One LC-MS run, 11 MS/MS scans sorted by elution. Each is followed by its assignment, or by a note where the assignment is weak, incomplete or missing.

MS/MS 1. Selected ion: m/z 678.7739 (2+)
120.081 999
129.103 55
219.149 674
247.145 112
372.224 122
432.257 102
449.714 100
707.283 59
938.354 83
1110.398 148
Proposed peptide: FVGDAC(+57.02)DSDQDK (high)
Precursor error: +2.4 ppm
Matched intensity: 87%
Organism: Equus caballus
Measured neutral mass: 1355.533 Da
Specificity: one end was not made by the enzyme
Identified fragments:
120.081 999 imm F
129.103 55 y1-H2O
219.149 674 a2
247.145 112 b2
372.224 122 unknown
432.257 102 unknown
449.714 100 unknown
707.283 59 y6
938.354 83 y8
1110.398 148 y10

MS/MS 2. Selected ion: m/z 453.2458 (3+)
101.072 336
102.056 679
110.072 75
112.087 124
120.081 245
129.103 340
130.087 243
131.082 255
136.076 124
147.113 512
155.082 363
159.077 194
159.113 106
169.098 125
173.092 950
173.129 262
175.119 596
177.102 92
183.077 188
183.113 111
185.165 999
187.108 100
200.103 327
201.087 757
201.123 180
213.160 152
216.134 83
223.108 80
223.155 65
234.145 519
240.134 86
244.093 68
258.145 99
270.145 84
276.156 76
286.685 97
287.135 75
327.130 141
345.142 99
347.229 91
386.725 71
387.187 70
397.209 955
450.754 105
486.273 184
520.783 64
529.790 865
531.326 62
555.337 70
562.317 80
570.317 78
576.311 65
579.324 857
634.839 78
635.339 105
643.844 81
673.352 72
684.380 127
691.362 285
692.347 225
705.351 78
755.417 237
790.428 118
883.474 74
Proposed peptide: AQ(+0.98)VSAQAEQLRR (very high)
Precursor error: +3.4 ppm
Matched intensity: 47%
Organism: Equus caballus
Measured neutral mass: 1356.716 Da
Identified fragments:
101.072 336 imm Q
102.056 679 imm E
110.072 75 unknown
112.087 124 imm R-NH3
120.081 245 unknown
129.103 340 unknown
130.087 243 unknown
131.082 255 unknown
136.076 124 unknown
147.113 512 unknown
155.082 363 unknown
159.077 194 unknown
159.113 106 unknown
169.098 125 unknown
173.092 950 a2
173.129 262 unknown
175.119 596 y1
177.102 92 unknown
183.077 188 b2-H2O
183.113 111 unknown
185.165 999 unknown
187.108 100 unknown
200.103 327 unknown
201.087 757 b2
201.123 180 unknown
213.160 152 unknown
216.134 83 unknown
223.108 80 unknown
223.155 65 unknown
234.145 519 unknown
240.134 86 VSA-H2O internal
244.093 68 unknown
258.145 99 VSA internal
270.145 84 unknown
276.156 76 unknown
286.685 97 y4++
287.135 75 SAQ internal
327.130 141 unknown
345.142 99 unknown
347.229 91 unknown
386.725 71 y6++
387.187 70 b4
397.209 955 unknown
450.754 105 y7++
486.273 184 y8++
520.783 64 y9-H2O++
529.790 865 y9++
531.326 62 unknown
555.337 70 y4-NH3
562.317 80 unknown
570.317 78 y10-H2O++
576.311 65 unknown
579.324 857 y10++
634.839 78 y11-H2O++
635.339 105 y11-H2O++ isotope
643.844 81 y11++
673.352 72 unknown
684.380 127 y5-NH3
691.362 285 unknown
692.347 225 unknown
705.351 78 unknown
755.417 237 y6-NH3
790.428 118 unknown
883.474 74 y7-NH3

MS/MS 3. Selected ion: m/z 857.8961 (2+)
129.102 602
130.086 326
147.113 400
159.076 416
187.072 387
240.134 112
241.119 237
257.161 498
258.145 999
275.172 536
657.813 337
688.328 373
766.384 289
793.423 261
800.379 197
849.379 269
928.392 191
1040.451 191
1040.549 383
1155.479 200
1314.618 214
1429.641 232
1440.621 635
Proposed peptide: N(+0.98)AVDNC(+57.02)PRVPNSDQK (very high)
Precursor error: +2.1 ppm
Matched intensity: 84%
Organism: Equus caballus
Measured neutral mass: 1713.778 Da
Identified fragments:
129.102 602 y1-H2O
130.086 326 y1-NH3
147.113 400 y1
159.076 416 a2
187.072 387 b2
240.134 112 unknown
241.119 237 unknown
257.161 498 y2-H2O
258.145 999 a3
275.172 536 y2
657.813 337 y11++
688.328 373 y6
766.384 289 unknown
793.423 261 unknown
800.379 197 y14++
849.379 269 precursor-NH3++
928.392 191 b8
1040.451 191 unknown
1040.549 383 y9
1155.479 200 unknown
1314.618 214 y11
1429.641 232 y12
1440.621 635 b13

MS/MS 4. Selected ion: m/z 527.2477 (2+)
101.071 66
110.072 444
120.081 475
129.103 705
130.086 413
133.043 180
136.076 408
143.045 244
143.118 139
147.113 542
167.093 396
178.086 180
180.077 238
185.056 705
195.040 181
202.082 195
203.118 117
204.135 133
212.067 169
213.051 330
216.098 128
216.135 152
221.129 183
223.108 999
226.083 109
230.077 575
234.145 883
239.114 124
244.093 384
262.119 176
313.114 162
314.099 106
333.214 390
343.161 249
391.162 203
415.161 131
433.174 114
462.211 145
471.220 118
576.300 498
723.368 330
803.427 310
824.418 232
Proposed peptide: DNTFN(+0.98)QVSK (low) / DNTFNQ(+0.98)VSK (low)
Organism: Equus caballus
Measured neutral mass: 1052.481 Da
Identified fragments for the leading candidate:
101.071 66 imm Q
110.072 444 unknown
120.081 475 imm F
129.103 705 y1-H2O
130.086 413 y1-NH3
133.043 180 unknown
136.076 408 unknown
143.045 244 unknown
143.118 139 unknown
147.113 542 y1
167.093 396 unknown
178.086 180 unknown
180.077 238 unknown
185.056 705 unknown
195.040 181 unknown
202.082 195 a2
203.118 117 unknown
204.135 133 unknown
212.067 169 b2-H2O
213.051 330 b2-NH3
216.098 128 NT internal
216.135 152 y2-H2O
221.129 183 unknown
223.108 999 unknown
226.083 109 unknown
230.077 575 b2
234.145 883 y2
239.114 124 unknown
244.093 384 N(+0.98)Q internal
262.119 176 unknown
313.114 162 b3-H2O
314.099 106 b3-NH3
333.214 390 y3
343.161 249 N(+0.98)QV internal
391.162 203 FN(+0.98)Q internal
415.161 131 unknown
433.174 114 unknown
462.211 145 unknown
471.220 118 unknown
576.300 498 y5
723.368 330 y6
803.427 310 unknown
824.418 232 y7

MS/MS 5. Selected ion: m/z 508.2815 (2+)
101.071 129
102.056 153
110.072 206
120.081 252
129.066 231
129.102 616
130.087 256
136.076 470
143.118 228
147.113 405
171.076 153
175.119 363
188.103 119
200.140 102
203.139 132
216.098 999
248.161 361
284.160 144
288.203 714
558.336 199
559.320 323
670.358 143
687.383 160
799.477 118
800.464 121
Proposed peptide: TNIQGVN(+0.98)LR (very high)
Precursor error: +2.6 ppm
Matched intensity: 43%
Organism: Equus caballus
Measured neutral mass: 1014.548 Da
Identified fragments:
101.071 129 imm Q
102.056 153 unknown
110.072 206 unknown
120.081 252 unknown
129.066 231 unknown
129.102 616 unknown
130.087 256 unknown
136.076 470 unknown
143.118 228 unknown
147.113 405 unknown
171.076 153 unknown
175.119 363 y1
188.103 119 a2
200.140 102 unknown
203.139 132 unknown
216.098 999 b2
248.161 361 unknown
284.160 144 unknown
288.203 714 y2
558.336 199 unknown
559.320 323 y5
670.358 143 y6-NH3
687.383 160 y6
799.477 118 unknown
800.464 121 y7

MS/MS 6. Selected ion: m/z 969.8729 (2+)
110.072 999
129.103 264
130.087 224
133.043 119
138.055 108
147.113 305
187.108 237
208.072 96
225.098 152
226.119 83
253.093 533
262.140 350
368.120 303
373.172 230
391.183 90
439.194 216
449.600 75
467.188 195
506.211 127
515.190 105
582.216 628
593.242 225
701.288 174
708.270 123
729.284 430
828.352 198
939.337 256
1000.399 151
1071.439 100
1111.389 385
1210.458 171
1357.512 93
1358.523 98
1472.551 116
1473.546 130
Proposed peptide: DVDHDFVGDAC(+57.02)DSDQ(+0.98)DK (very high)
Precursor error: +4.7 ppm
Matched intensity: 96%
Organism: Equus caballus
Measured neutral mass: 1937.731 Da
Identified fragments:
110.072 999 imm H
129.103 264 y1-H2O
130.087 224 y1-NH3
133.043 119 imm C(cam)
138.055 108 unknown
147.113 305 y1
187.108 237 a2
208.072 96 unknown
225.098 152 DH-CO internal
226.119 83 unknown
253.093 533 DH internal
262.140 350 y2
368.120 303 DHD internal
373.172 230 y3-H2O
391.183 90 y3
439.194 216 a4
449.600 75 unknown
467.188 195 b4
506.211 127 y4
515.190 105 DHDF internal
582.216 628 b5
593.242 225 y5
701.288 174 a6
708.270 123 y6
729.284 430 b6
828.352 198 b7
939.337 256 y8
1000.399 151 b9
1071.439 100 b10
1111.389 385 y10
1210.458 171 y11
1357.512 93 y12
1358.523 98 y12 isotope
1472.551 116 y13
1473.546 130 y13 isotope

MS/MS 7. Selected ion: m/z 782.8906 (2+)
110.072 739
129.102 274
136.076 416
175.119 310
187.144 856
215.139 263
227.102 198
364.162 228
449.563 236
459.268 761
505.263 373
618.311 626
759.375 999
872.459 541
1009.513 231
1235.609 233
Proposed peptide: TLDPEHLGQN(+0.98)GVQR (very high)
Precursor error: +1.6 ppm
Matched intensity: 87%
Organism: Equus caballus
Measured neutral mass: 1563.767 Da
Identified fragments:
110.072 739 imm H
129.102 274 unknown
136.076 416 unknown
175.119 310 y1
187.144 856 a2
215.139 263 b2
227.102 198 PE internal
364.162 228 PEH internal
449.563 236 unknown
459.268 761 y4
505.263 373 y9++
618.311 626 y11++
759.375 999 y7
872.459 541 y8
1009.513 231 y9
1235.609 233 y11

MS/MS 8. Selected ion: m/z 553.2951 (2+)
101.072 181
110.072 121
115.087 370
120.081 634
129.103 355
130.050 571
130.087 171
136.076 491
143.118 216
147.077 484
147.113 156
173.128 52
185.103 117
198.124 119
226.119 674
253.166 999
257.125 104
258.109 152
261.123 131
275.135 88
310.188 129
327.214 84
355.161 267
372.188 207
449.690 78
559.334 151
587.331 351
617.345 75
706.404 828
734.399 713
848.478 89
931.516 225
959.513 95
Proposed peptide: (+57.02)-IRPYFPQQ (moderate)
Measured neutral mass: 1104.576 Da
Identified fragments:
101.072 181 imm Q
110.072 121 unknown
115.087 370 unknown
120.081 634 imm F
129.103 355 unknown
130.050 571 y1-NH3
130.087 171 unknown
136.076 491 imm Y
143.118 216 a1
147.077 484 y1
147.113 156 unknown
173.128 52 unknown
185.103 117 unknown
198.124 119 PQ-CO internal
226.119 674 PQ internal
253.166 999 unknown
257.125 104 y2-H2O
258.109 152 y2-NH3
261.123 131 PY internal
275.135 88 y2
310.188 129 b2-NH3
327.214 84 b2
355.161 267 y3-NH3
372.188 207 y3
449.690 78 unknown
559.334 151 a4
587.331 351 b4
617.345 75 unknown
706.404 828 a5
734.399 713 b5
848.478 89 unknown
931.516 225 a7
959.513 95 b7

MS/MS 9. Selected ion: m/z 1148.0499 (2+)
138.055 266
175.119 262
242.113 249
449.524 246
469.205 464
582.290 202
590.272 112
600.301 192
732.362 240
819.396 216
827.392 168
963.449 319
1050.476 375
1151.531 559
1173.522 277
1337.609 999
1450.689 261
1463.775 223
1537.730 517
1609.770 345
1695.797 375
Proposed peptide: PGSSGTLSASIWTSGSSGPGSASTR (high)
Precursor error: +3.4 ppm
Matched intensity: 79%
Measured neutral mass: 2294.085 Da
Identified fragments:
138.055 266 unknown
175.119 262 y1
242.113 249 b3
449.524 246 unknown
469.205 464 b6-H2O
582.290 202 b7-H2O
590.272 112 unknown
600.301 192 b7
732.362 240 y8
819.396 216 y9
827.392 168 b10-H2O
963.449 319 y11
1050.476 375 y12
1151.531 559 y13
1173.522 277 unknown
1337.609 999 y14
1450.689 261 y15
1463.775 223 unknown
1537.730 517 y16
1609.770 345 unknown
1695.797 375 y18

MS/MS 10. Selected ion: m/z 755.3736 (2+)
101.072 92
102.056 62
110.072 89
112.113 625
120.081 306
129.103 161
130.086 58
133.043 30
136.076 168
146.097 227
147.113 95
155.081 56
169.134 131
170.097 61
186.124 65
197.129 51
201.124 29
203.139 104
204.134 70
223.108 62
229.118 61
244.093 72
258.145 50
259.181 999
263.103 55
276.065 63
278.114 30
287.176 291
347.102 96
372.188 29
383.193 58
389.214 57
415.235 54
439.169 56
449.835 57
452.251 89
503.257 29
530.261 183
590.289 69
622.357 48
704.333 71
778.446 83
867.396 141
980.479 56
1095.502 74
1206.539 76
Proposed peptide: (+26.02)-FLQDIYNSNNQK (high)
Precursor error: +4.4 ppm
Matched intensity: 63%
Organism: Equus caballus
Measured neutral mass: 1508.733 Da
Identified fragments:
101.072 92 imm Q
102.056 62 unknown
110.072 89 unknown
112.113 625 unknown
120.081 306 imm F
129.103 161 y1-H2O
130.086 58 y1-NH3
133.043 30 unknown
136.076 168 imm Y
146.097 227 a1
147.113 95 y1
155.081 56 unknown
169.134 131 unknown
170.097 61 unknown
186.124 65 unknown
197.129 51 unknown
201.124 29 DI-CO internal
203.139 104 unknown
204.134 70 unknown
223.108 62 unknown
229.118 61 DI internal
244.093 72 QD internal
258.145 50 y2-NH3
259.181 999 a2
263.103 55 unknown
276.065 63 unknown
278.114 30 YN internal
287.176 291 b2
347.102 96 unknown
372.188 29 y3-NH3
383.193 58 unknown
389.214 57 y3
415.235 54 b3
439.169 56 unknown
449.835 57 unknown
452.251 89 unknown
503.257 29 y4
530.261 183 b4
590.289 69 y5
622.357 48 unknown
704.333 71 y6
778.446 83 unknown
867.396 141 y7
980.479 56 y8
1095.502 74 y9
1206.539 76 y10-NH3

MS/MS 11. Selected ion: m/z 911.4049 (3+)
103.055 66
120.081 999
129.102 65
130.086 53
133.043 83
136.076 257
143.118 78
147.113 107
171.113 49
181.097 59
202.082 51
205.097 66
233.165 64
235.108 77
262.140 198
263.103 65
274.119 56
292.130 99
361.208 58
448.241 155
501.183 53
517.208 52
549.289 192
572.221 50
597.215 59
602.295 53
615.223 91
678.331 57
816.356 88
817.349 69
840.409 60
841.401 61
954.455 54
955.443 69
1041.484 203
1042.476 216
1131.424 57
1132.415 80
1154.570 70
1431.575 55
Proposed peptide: FGSYC(+57.02)PTTC(+57.02)GIADFLSNYQTSVDK with an M+1 precursor (moderate) / FGSYC(+57.02)PTTC(+57.02)GIADFLSNYQ(+0.98)TSVDK (very low)
Measured neutral mass: 2731.193 Da (M+1 peak)
Identified fragments for the leading candidate:
103.055 66 unknown
120.081 999 imm F
129.102 65 y1-H2O
130.086 53 y1-NH3
133.043 83 imm C(cam)
136.076 257 imm Y
143.118 78 GI-CO internal
147.113 107 y1
171.113 49 GI internal
181.097 59 unknown
202.082 51 SN internal
205.097 66 b2
233.165 64 unknown
235.108 77 DF-CO internal
262.140 198 y2
263.103 65 DF internal
274.119 56 b3-H2O
292.130 99 b3
361.208 58 y3
448.241 155 y4
501.183 53 unknown
517.208 52 PTTC(+57.02)G internal
549.289 192 y5
572.221 50 unknown
597.215 59 b5-H2O
602.295 53 unknown
615.223 91 b5
678.331 57 unknown
816.356 88 unknown
817.349 69 unknown
840.409 60 y7
841.401 61 unknown
954.455 54 y8
955.443 69 unknown
1041.484 203 y9
1042.476 216 unknown
1131.424 57 b10
1132.415 80 unknown
1154.570 70 y10
1431.575 55 unknown

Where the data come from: Organism(s): Equus caballus. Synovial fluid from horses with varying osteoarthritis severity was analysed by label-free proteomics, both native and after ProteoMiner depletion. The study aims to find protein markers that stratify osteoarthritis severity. The sample: material: synovial fluid; extract: ProteoMiner depleted. Protease used: trypsin. What were the spectra measured on? Q Exactive.